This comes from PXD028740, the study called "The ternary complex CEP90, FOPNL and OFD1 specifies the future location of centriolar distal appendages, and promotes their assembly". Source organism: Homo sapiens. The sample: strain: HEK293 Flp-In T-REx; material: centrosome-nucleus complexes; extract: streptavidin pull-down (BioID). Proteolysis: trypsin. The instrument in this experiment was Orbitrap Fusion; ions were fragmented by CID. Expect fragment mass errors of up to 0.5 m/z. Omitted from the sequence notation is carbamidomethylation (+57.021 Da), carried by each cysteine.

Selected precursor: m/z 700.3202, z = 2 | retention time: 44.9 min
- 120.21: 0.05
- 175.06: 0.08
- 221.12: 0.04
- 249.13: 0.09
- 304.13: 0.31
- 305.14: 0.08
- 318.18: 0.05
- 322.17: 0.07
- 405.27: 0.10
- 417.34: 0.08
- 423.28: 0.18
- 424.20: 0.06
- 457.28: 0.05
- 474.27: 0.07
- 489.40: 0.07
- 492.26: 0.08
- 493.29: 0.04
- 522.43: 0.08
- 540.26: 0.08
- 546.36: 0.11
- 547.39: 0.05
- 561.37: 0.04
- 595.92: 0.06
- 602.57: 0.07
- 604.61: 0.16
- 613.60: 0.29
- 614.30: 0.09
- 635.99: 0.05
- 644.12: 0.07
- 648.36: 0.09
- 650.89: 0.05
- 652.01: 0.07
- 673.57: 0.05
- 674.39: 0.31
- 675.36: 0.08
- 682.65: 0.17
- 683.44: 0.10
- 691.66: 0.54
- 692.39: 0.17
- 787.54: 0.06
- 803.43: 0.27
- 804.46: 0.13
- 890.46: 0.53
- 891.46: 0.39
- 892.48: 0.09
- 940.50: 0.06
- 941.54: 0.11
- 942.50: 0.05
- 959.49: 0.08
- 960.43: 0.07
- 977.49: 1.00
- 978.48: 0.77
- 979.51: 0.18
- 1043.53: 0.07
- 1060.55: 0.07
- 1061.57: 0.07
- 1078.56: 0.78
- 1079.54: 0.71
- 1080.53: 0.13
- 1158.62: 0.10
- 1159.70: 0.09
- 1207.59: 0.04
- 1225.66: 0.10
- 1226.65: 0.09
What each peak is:
120.21,imm(F)
304.13,y2+ or b3-H2O+
322.17,b3+
405.27,b4-H2O+
417.34,y3+
423.28,b4+
424.20,b4+ isotope
489.40,y8++
492.26,b5-H2O+
546.36,y4+
547.39,y4+ isotope
613.60,y10++
674.39,y5+
675.36,y5+ isotope
691.66,prec-H2O++
803.43,y6+
804.46,y6+ isotope
890.46,y7+
891.46,y7+ isotope
959.49,y8-H2O+
977.49,y8+
978.48,y8+ isotope
1060.55,y9-H2O+
1078.56,y9+
1225.66,y10+
1226.65,y10+ isotope
Best hit: SSFTSSEQELER 99%
Mods: none | Monoisotopic mass: 1398.6263 Da | Error: -0.3 ppm | Intensity explained: 64% | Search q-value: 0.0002 | Source protein: Kinectin (KTN1, Q86UP2) | Position in protein: 1180-1191 | Protein's organism: Homo sapiens | Observed mass: 1398.626 Da | Peptide ends: one end was not made by the enzyme